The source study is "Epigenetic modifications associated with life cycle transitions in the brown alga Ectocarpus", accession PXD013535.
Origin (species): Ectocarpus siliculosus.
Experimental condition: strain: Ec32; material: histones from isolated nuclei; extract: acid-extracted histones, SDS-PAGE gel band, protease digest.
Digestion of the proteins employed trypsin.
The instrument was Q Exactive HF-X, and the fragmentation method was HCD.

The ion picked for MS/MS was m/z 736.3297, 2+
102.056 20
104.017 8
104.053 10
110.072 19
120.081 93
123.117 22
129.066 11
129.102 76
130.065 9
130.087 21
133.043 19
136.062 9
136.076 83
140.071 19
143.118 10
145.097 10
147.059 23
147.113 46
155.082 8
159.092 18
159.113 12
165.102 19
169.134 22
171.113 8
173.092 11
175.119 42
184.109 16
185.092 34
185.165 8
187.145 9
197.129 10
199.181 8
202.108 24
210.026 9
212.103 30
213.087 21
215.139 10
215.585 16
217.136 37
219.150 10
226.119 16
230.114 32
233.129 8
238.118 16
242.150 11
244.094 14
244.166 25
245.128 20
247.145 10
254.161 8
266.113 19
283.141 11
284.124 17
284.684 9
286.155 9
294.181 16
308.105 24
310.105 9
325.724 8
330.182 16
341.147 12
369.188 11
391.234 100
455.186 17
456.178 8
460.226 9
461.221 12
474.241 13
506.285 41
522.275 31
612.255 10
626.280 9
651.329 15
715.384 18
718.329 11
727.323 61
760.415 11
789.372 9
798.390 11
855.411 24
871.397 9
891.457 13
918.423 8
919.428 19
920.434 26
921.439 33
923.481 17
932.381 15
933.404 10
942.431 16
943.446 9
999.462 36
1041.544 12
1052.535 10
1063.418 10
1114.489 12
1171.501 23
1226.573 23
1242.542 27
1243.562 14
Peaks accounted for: y1+ (147.11) | y2+ (294.18) | y3+ (391.23) | y4+ (522.28) | y6+ (798.39) | y7+ (855.41) | y8+ (942.43) | y9+ (999.46) | y10+ (1114.49) | y11+ (1171.50) | y12+ (1242.54) | b2+ (230.11) | y1-H2O+ (129.10) | y1-NH3+ (130.09) | b2-H2O+ (212.10) | b2-NH3+ (213.09) | b3-H2O+ (283.14) | b3-NH3+ (284.12) | b4-NH3+ (341.15) | b5-H2O+ (455.19) | b5-NH3+ (456.18) | b10-H2O+ (932.38) | b11-H2O+ (1063.42) | precursor-H2O++ (727.32) | int AGD (244.09) | imm. E (102.06) | imm. M (104.05) | imm. F (120.08)
Peptide call: QTAGDGSGFEMPFK (0.99)
Formula: C64H94N16O22S | Calculated monoisotopic mass: 1470.6449 Da | Explained intensity: 41% | Bonds covered: 11 of 13 | Protein: Pyruvate carboxylase (PYC, D8LCR8) | Residues: 44-57 | Stretches of unproven order: Q1-T2, F9-E10